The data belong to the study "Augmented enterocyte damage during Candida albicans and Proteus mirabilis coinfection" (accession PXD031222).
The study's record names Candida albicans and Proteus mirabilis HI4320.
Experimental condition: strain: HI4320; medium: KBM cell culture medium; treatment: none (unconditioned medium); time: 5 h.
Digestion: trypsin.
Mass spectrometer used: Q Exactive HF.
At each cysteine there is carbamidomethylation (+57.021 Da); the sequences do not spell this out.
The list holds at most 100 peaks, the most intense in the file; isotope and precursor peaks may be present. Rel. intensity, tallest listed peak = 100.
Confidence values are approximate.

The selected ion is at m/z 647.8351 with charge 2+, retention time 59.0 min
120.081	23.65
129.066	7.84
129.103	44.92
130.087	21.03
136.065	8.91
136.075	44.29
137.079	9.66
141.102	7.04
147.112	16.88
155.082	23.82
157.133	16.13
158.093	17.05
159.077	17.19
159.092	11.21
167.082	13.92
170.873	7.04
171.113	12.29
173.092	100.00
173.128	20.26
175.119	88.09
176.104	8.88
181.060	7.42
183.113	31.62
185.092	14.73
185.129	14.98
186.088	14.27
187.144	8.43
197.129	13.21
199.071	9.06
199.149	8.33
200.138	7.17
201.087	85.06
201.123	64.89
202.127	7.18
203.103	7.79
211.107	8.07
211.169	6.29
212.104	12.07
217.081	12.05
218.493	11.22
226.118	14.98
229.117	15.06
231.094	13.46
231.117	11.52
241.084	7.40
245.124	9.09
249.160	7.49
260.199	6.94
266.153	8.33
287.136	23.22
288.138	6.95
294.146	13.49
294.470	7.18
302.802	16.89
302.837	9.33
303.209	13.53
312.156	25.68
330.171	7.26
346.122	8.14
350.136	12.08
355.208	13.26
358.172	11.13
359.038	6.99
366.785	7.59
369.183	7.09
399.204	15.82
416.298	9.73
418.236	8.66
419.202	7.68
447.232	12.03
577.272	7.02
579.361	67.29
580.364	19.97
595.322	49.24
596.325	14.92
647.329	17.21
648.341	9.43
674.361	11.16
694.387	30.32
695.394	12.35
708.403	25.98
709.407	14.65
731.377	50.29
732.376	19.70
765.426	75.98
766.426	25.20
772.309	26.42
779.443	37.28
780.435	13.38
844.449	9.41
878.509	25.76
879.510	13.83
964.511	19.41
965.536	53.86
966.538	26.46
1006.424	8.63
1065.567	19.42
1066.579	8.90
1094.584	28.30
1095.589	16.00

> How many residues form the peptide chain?
Its length is 11 residues.

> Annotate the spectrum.
136.08: imm Y, 137.08: imm Y isotope, 158.09: y1-NH3, 173.09: a2, 175.12: y1, 201.09: b2, 346.12: int(EES), 350.14: int(ADY), 416.30: y3, 579.36: y4, 580.36: y4 isotope, 694.39: y5, 695.39: y5 isotope, 765.43: y6, 766.43: y6 isotope, 878.51: y7, 879.51: y7 isotope, 965.54: y8, 966.54: y8 isotope, 1094.58: y9, 1095.59: y9 isotope

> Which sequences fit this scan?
{"AEESLADYLKR": "99%"}
Likely co-fragmented peptide: EVTGQAIGSYIR (2+, m/z 647.34): 229.12: b2, 595.32: y5, 708.40: y6, 779.44: y7, 1065.57: y10